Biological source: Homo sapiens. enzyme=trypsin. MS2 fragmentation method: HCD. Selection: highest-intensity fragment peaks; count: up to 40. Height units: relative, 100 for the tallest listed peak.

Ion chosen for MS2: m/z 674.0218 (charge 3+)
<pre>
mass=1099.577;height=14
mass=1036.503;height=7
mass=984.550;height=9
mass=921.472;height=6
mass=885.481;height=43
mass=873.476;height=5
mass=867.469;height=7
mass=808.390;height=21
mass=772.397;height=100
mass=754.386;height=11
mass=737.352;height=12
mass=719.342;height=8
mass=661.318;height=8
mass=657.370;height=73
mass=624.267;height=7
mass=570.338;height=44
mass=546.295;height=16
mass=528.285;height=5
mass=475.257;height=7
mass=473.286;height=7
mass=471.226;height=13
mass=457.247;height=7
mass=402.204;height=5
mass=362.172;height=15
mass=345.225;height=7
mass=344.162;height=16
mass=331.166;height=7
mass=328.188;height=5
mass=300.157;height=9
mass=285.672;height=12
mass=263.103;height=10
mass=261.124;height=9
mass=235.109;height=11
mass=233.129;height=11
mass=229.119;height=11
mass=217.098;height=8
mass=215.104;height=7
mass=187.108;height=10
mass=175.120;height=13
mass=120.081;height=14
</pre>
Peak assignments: y1+ +R at 175.12 | y3+ +AV at 345.23 | y4+ +Q at 473.29 | y5+ +P at 570.34 | y5++ at 285.67 | y6+ +S at 657.37 | y7+ +D at 772.40 | y8+ +L at 885.48 | y9+ +V at 984.55 | y10+ +D at 1099.58 | b2+ +FD at 263.10 | b5+ +PYT at 624.27 | b6+ +L at 737.35 | b7+ +A at 808.39 | b8+ +I at 921.47 | b9+ +D at 1036.50 | y7-H2O+ at 754.39 | y8-H2O+ at 867.47 | b6-H2O+ at 719.34 | a2+ at 235.11 | DV-CO internal at 187.11 | DV internal at 215.10 | ID internal at 229.12 | PY-CO internal at 233.13 | PY internal at 261.12 | AID internal at 300.16 | IDV internal at 328.19 | PYT-H2O internal at 344.16 | PYT internal at 362.17 | PYTL internal at 475.26 | PYTLA internal at 546.30 | Imm-F at 120.08
Candidate sequences:
#1 FDPYTLAIDVLDSPQAVR, probability 0.99
Modifications: none; Elemental formula: C92H142N22O29; Calculated mass: 2019.0313 Da; Explained intensity: 90%; Bonds covered: 13 of 17; Observed mass: 2019.044 Da; Order not fixed by the main ion series: F1-D2, P3-T5, A16-V17